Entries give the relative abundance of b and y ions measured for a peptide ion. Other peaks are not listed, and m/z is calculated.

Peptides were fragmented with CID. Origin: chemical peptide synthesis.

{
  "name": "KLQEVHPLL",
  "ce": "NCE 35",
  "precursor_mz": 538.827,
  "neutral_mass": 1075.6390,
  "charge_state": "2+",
  "mz": [242.186, 245.186, 342.239, 354.208, 368.211, 370.245, 416.737, 473.279, 474.779, 479.298, 499.287, 578.366, 598.356, 707.409, 735.415, 835.467, 948.551],
  "intensity": [300, 400, 4500, 200, 1100, 200, 1801, 8599, 100, 900, 500, 700, 1100, 900, 10000, 1000, 1600],
  "annotation": ["b2", "y2", "y3", "y6++", "b6++", "b3", "b7++", "b8++", "y8++", "y4", "b4", "y5", "b5", "y6", "b6", "y7", "y8"]
}

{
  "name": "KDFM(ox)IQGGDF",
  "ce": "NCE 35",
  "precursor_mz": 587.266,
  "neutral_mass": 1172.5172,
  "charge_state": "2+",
  "mz": [166.086, 244.129, 281.113, 338.135, 391.198, 395.156, 418.702, 447.213, 504.726, 523.215, 538.233, 636.299, 651.317, 779.376, 783.334, 836.397, 893.419, 930.403, 1008.445],
  "intensity": [300, 200, 2000, 300, 900, 4600, 200, 100, 5200, 5400, 2200, 2200, 6802, 10000, 700, 1000, 1700, 300, 4399],
  "annotation": ["y1", "b2", "y2", "y3", "b3", "y4", "b7++", "b8++", "b9++", "y5", "b4", "y6", "b5", "b6", "y7", "b7", "b8", "y8", "b9"]
}

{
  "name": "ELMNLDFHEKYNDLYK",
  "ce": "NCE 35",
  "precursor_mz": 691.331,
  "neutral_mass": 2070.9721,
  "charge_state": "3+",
  "mz": [243.134, 408.200, 423.260, 472.248, 536.769, 538.287, 601.301, 605.299, 629.300, 652.330, 678.833, 736.346, 792.888, 815.393, 825.367, 849.910, 915.430, 963.441, 971.972],
  "intensity": [400, 133, 1200, 533, 800, 267, 3999, 2134, 400, 667, 1733, 10000, 5469, 933, 400, 8667, 8267, 400, 267],
  "annotation": ["b2", "y6++", "y3", "y7++", "y8++", "y4", "b5", "y9++", "b10++", "y5", "y10++", "y11++", "y12++", "y6", "b13++", "y13++", "y14++", "b15++", "y15++"]
}

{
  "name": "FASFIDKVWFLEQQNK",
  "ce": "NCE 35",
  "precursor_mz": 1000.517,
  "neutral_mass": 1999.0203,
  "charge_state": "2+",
  "mz": [306.145, 389.214, 453.213, 454.747, 517.273, 546.777, 547.787, 566.297, 596.311, 621.321, 646.315, 660.359, 677.863, 681.324, 717.872, 742.385, 759.400, 774.414, 806.414, 809.419, 847.949, 870.443, 891.465, 906.468, 908.488, 926.983, 927.465, 1092.547, 1094.567, 1191.616, 1241.635, 1319.711, 1354.719, 1434.738, 1483.762, 1547.822, 1611.821, 1694.890, 1739.879, 1781.922, 1853.922],
  "intensity": [206, 515, 412, 206, 1237, 309, 103, 928, 309, 206, 3506, 619, 515, 1443, 309, 515, 3093, 1237, 206, 1340, 825, 1134, 3401, 6802, 6699, 825, 1443, 10000, 4021, 4949, 2474, 3608, 2474, 3298, 1855, 1031, 721, 206, 721, 103, 206],
  "annotation": ["b3", "y3", "b4", "b8++", "y4", "y8++", "b9++", "b5", "y9++", "b10++", "y5", "y10++", "b11++", "b6", "y11++", "b12++", "y6", "y12++", "b13++", "b7", "y13++", "b14++", "y14++", "y7", "b8", "y15++", "b15++", "y8", "b9", "y9", "b10", "y10", "b11", "y11", "b12", "y12", "b13", "y13", "b14", "y14", "b15"]
}

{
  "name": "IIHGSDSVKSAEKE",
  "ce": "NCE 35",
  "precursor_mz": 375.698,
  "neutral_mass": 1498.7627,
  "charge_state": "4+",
  "mz": [148.060, 254.648, 276.155, 282.137, 293.159, 312.161, 342.186, 346.185, 364.234, 395.719, 405.198, 425.205, 439.235, 451.577, 462.900, 476.235, 496.748, 563.267, 568.775, 612.815, 710.347, 809.415],
  "intensity": [200, 100, 100, 300, 100, 300, 100, 300, 200, 200, 200, 1600, 1100, 700, 10000, 200, 500, 500, 800, 100, 200, 100],
  "annotation": ["y1", "b5++", "y2", "y5++", "y8+++", "b6++", "b10+++", "y6++", "b3", "y7++", "y3", "y12+++", "y8++", "b13+++", "y13+++", "y4", "y9++", "y5", "y11++", "b12++", "b7", "b8"]
}